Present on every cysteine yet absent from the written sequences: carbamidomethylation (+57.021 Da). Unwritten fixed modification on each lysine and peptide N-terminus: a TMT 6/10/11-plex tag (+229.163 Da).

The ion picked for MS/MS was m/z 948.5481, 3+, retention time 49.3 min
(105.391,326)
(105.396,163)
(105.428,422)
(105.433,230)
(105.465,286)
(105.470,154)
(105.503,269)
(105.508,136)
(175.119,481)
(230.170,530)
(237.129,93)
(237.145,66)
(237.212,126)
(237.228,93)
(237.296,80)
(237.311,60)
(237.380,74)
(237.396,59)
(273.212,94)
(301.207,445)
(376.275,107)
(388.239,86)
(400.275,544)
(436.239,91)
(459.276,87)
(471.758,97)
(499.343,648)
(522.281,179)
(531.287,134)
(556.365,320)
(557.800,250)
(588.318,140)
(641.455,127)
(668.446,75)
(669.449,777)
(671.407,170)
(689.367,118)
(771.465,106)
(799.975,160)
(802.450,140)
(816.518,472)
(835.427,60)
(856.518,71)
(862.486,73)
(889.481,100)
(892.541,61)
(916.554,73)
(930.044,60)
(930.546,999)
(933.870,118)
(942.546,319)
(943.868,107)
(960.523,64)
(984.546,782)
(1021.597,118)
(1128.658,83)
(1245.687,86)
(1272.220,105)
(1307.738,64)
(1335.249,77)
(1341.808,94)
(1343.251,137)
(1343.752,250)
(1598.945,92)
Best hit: ASAETLSATALGSLKPGSIVNLER
Confidence in the match: 99%
Mods: only the fixed ones
Formula: C118[13C]8H217N31[15N]2O40
Backbone bonds with an ion: 15 of 23
Neutral mass: 2842.622 Da
Termini: one end was not made by the enzyme
Residues whose order the peaks leave open: T9-A10, S13-L14, P16-V20, N21-E23
Labelled peaks: 930.546: b15^2+; 984.546: y9; 230.170: whole tag; 175.119: y1; 301.207: b1; 671.407: y10^2+; 799.975: y13^2+; 588.318: b4; 802.450: b6; 531.287: y4; 689.367: b5; 1021.597: y18^2+; 771.465: y12^2+; 1272.220: y23^2+; 889.481: b7; 1341.808: y10; 273.212: a1; 1598.945: y13; 459.276: b3; 388.239: b2; 1245.687: b11; 1128.658: y20^2+; 1335.249: b23^2+; 856.518: y14^2+; 960.523: b8

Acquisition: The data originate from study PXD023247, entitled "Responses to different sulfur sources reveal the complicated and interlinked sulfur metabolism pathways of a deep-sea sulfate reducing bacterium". The sample material stems from Oceanidesulfovibrio marinus. Experimental condition: run type: fraction series; strain: CS1; material: cells. The proteins underwent trypsin digestion. The peptide ions were fragmented by HCD; the mass spectrometer was Q Exactive Plus.